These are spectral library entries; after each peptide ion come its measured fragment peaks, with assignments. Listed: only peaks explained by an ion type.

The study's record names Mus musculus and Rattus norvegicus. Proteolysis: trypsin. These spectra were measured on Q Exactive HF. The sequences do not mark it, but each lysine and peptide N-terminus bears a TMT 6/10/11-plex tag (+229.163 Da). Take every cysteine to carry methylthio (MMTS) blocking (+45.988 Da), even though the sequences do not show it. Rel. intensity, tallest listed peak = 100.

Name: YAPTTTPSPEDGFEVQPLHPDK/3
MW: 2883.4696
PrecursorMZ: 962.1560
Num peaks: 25
110.071 38 immonium H
120.080 9 immonium F
185.091 5 PS internal
199.106 6 PT internal
209.091 6 PE-H2O internal
227.101 10 PE internal
230.169 64 intact tag
342.127 7 PED internal
365.236 9 a1
376.273 45 y1
393.231 63 b1
436.274 8 a2
464.268 44 b2
468.277 22 y6(2+)
491.301 8 y2
588.352 100 y3
675.259 11 PEDGFE internal
725.409 10 y4
735.418 9 a5
763.414 11 b5
846.451 7 b6-H2O
864.458 46 b6
935.546 37 y6
1048.552 32 b8
1389.668 8 b11
Est. probability: 0.99

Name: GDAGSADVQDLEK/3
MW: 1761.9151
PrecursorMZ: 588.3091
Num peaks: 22
187.070 6 DA internal
230.169 100 intact tag
243.132 5 LE internal
244.091 12 QD internal
376.273 46 y1
402.216 33 b2
422.240 5 y5-H2O(2+)
473.252 14 b3
487.304 8 y2-H2O
505.315 50 y2
530.275 22 b4
599.295 17 b5-H2O
617.305 29 b5
618.398 27 y3
660.347 6 a6
688.343 14 b6
733.425 31 y4
803.368 100 b7
844.458 8 y5-NH3
861.484 12 y5
902.437 16 b8
1145.520 7 b10
Est. probability: 0.99

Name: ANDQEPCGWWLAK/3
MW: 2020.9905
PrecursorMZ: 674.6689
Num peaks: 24
159.091 100 immonium W
216.112 4 GW-CO internal
219.061 9 PC-CO internal
230.169 35 intact tag
244.106 4 GW internal
247.056 6 PC internal
273.211 6 a1
301.205 9 b1
304.076 12 PCG internal
365.226 3 y4-NH3(2+)
376.273 39 y1
415.248 11 b2
447.310 74 y2
530.274 45 b3
560.394 54 y3
630.336 5 a4
658.331 21 b4
746.472 25 y4
759.379 11 a5
787.373 53 b5
1033.420 7 b7
1090.445 28 b8
1248.528 7 a9
1276.522 15 b9
Est. probability: 0.99